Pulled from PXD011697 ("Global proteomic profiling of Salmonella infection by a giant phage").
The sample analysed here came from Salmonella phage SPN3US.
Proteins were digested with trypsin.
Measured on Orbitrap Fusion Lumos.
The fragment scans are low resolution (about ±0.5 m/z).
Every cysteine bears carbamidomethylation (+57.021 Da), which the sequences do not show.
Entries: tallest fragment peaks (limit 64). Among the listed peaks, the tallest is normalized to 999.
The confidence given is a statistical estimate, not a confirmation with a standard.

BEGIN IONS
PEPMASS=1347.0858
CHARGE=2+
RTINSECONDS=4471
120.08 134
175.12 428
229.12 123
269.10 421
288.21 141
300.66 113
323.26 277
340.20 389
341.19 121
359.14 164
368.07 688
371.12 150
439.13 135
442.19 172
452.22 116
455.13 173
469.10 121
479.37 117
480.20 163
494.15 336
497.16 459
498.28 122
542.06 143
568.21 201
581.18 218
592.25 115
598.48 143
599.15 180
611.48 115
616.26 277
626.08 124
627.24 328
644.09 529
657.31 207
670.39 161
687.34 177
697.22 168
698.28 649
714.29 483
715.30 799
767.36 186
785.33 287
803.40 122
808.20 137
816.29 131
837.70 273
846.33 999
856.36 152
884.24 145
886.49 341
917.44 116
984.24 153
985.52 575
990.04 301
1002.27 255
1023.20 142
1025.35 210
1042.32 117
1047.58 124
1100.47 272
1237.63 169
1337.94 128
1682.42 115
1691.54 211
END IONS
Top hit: D(-18.01)GNVEFAWTPNENHDVTAGYGFDR
Assignment confidence: good
Runners-up: none
PTMs: dehydration on D1 | Monoisotopic mass: 2692.1579 Da | Bonds covered: 15 of 23 | Measured neutral mass: 2692.157 Da | Stretches of unproven order: D1-N3, W8-T9, P10-N13, G21-D23
Peak assignments: 175.12: y1+; 494.15: y4+; 657.31: y5+; 714.29: y6+; 785.33: y7+; 886.49: y8+; 985.52: y9+; 1100.47: y10+; 1237.63: y11+; 846.33: y15++; 990.04: y17++; 1025.35: y18++; 269.10: b3+; 368.07: b4+; 497.16: b5+; 644.09: b6+; 715.30: b7+; 1002.27: b9+; 767.36: y7-H2O+; 480.20: b5-NH3+; 627.24: b6-NH3+; 698.28: b7-NH3+; 884.24: b8-NH3+; 340.20: a4+; 469.10: a5+; 616.26: a6+; 687.34: a7+; 697.22: b7-H2O+ or y6-NH3+; 1337.94: precursor-H2O++; 120.08: imm(F); 498.28: b5+ isotope